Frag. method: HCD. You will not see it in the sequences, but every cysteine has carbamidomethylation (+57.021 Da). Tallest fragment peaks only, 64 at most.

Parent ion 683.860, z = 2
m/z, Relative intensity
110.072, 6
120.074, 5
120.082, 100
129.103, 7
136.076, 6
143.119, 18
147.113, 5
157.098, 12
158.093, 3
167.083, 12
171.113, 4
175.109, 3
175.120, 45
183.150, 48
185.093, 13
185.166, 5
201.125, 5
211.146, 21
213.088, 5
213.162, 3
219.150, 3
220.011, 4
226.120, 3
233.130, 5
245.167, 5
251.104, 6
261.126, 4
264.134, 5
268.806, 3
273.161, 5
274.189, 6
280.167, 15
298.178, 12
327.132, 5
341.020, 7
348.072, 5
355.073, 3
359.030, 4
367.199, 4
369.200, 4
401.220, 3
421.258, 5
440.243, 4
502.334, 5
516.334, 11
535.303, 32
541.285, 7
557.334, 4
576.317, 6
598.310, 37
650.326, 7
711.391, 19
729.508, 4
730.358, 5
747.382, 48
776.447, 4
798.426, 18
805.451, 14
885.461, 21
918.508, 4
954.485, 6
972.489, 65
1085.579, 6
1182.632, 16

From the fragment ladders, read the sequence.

The precursor ion (m/z 683.860, charge 2+) has a neutral mass of 1365.705 Da.

y series, read from the C-terminus, beginning at water plus a proton (19.018):
y1 175.120: +156.102 = R
y3 369.200: +194.080 = tentatively G + H, order unknown
y4 440.243: +71.043 = A
y5 541.285: +101.042 = T
y6 598.310: +57.025 = G
y7 711.391: +113.081 = L/I
y8 798.426: +87.035 = S
y9 885.461: +87.035 = S
y10 972.489: +87.028 = S
y11 1085.579: +113.090 = L/I
y12 1182.632: +97.053 = P
MH+ exceeds the last y ion by 184.08, corresponding to tentatively P + S, order unknown

What the steps support is [gap 184.08]PLSSSLGTA[gap 194.080]R; they leave the rest open. L stands for leucine or isoleucine, which have the same mass.

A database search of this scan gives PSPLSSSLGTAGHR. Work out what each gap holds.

PS weighs 184.085, for the gap of 184.08.
GH weighs 194.080, for the gap of 194.080.
Total: 1365.700 Da calculated, 1365.705 Da from the precursor.

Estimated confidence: very strong
Ion assignments:
175.120: y1+
369.200: y3+
440.243: y4+
541.285: y5+
598.310: y6+
711.391: y7+
798.426: y8+
885.461: y9+
972.489: y10+
1085.579: y11+
1182.632: y12+
185.093: b2+
158.093: y1-NH3+
954.485: y10-H2O+
167.083: b2-H2O+
264.134: b3-H2O+
157.098: a2+
280.167: internal SPL-H2O
298.178: internal SPL
110.072: imm(H)